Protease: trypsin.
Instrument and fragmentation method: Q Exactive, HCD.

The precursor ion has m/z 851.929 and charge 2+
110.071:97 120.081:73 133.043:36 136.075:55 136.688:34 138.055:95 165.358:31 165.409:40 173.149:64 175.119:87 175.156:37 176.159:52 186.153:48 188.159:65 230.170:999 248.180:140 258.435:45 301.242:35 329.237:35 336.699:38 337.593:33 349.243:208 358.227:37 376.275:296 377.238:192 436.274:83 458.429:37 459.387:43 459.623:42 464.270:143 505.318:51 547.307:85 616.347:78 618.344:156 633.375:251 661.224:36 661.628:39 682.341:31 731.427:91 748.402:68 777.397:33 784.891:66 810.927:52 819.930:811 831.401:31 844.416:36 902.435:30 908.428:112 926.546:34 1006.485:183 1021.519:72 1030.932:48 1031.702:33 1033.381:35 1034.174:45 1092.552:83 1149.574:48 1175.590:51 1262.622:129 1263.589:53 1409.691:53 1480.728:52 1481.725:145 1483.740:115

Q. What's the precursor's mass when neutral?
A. It is 1701.843 Da, since (m/z − 1.00728) × 2 gives that value.

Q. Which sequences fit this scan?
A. [+229.1629]-FSM[+15.9949]ALC[+57.0215]DQEK[+229.1629] [almost certain, 99%]

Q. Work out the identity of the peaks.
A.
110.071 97 none
120.081 73 imm. F
133.043 36 imm. C(cam)
136.075 55 none
136.688 34 none
138.055 95 none
165.358 31 none
165.409 40 none
173.149 64 none
175.119 87 none
175.156 37 none
176.159 52 none
186.153 48 none
188.159 65 none
230.170 999 whole tag
248.180 140 none
258.435 45 none
301.242 35 none
329.237 35 none
336.699 38 none
337.593 33 none
349.243 208 a(1)
358.227 37 none
376.275 296 y(1)
377.238 192 b(1)
436.274 83 a(2)
458.429 37 none
459.387 43 none
459.623 42 none
464.270 143 b(2)
505.318 51 y(2)
547.307 85 b(3)-CH4SO
616.347 78 y(3)-NH3
618.344 156 b(4)-CH4SO
633.375 251 y(3)
661.224 36 none
661.628 39 none
682.341 31 b(4)
731.427 91 b(5)-CH4SO
748.402 68 y(4)
777.397 33 none
784.891 66 none
810.927 52 none
819.930 811 precursor-CH4SO^2
831.401 31 none
844.416 36 none
902.435 30 none
908.428 112 y(5)
926.546 34 none
1006.485 183 b(7)-CH4SO
1021.519 72 y(6)
1030.932 48 none
1031.702 33 none
1033.381 35 none
1034.174 45 none
1092.552 83 y(7)
1149.574 48 none
1175.590 51 y(8)-CH4SO
1262.622 129 y(9)-CH4SO
1263.589 53 b(9)-CH4SO
1409.691 53 none
1480.728 52 none
1481.725 145 none
1483.740 115 none

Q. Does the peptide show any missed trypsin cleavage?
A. Missed cleavages: none.